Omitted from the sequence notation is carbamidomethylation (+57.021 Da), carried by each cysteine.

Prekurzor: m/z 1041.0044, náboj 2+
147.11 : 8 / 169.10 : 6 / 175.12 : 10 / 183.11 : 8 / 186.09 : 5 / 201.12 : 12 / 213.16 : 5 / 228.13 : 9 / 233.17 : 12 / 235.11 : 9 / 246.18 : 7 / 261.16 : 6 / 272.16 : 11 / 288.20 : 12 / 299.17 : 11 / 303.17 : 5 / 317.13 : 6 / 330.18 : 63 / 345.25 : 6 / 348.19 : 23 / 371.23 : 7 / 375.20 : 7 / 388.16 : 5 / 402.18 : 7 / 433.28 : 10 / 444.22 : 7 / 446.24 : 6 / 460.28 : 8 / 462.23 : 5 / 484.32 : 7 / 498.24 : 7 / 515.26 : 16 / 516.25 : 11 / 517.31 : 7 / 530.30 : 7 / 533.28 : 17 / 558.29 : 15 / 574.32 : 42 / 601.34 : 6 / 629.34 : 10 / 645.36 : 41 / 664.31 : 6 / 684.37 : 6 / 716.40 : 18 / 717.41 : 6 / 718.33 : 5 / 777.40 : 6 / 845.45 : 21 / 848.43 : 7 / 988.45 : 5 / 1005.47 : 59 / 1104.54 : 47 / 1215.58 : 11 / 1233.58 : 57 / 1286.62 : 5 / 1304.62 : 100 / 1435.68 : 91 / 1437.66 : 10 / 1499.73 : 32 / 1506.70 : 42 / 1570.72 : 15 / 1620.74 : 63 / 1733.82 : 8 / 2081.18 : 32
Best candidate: ISFINAMAEVCEAAGGDVVK, 0.99
PTMs: only the fixed ones
Calculated mass: 2079.9969 Da
Error: -1.3 ppm
Share of listed intensity explained: 77%
Bonds covered: 18 of 19
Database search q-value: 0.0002
Species: Streptomyces rimosus
Order not shown by the fragments: I1-S2
Annotation:
1304.62: y13
1435.68: y14
1620.74: y16
330.18: b3-H2O
1005.47: y10
1233.58: y12
1104.54: y11
1506.70: y15
574.32: y6
645.36: y7
348.19: b3
845.45: y9
716.40: y8
558.29: b5-NH3
233.17: int(FI-CO)
201.12: b2
1215.58: y12-H2O
299.17: int(INA)
629.34: b6-NH3
235.11: int(SF)
228.13: int(IN)
460.28: y4
183.11: b2-H2O
1733.82: y17
147.11: y1
375.20: int(FIN)
517.31: y5
848.43: b8
246.18: y2
446.24: int(FINA)
317.13: int(NAM)
345.25: y3
261.16: int(FI)
777.40: b7
462.23: int(SFIN)
388.16: int(NAMA)
1286.62: y13-H2O
186.09: int(NA)
718.33: y14^2+
988.45: y10-NH3

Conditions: The sample material stems from Streptomyces rimosus subsp. rimosus. Experimental condition: material: cells. Digested with trypsin. Spectrometer: Q Exactive HF. Note that fragments of known charge are reported as if singly charged.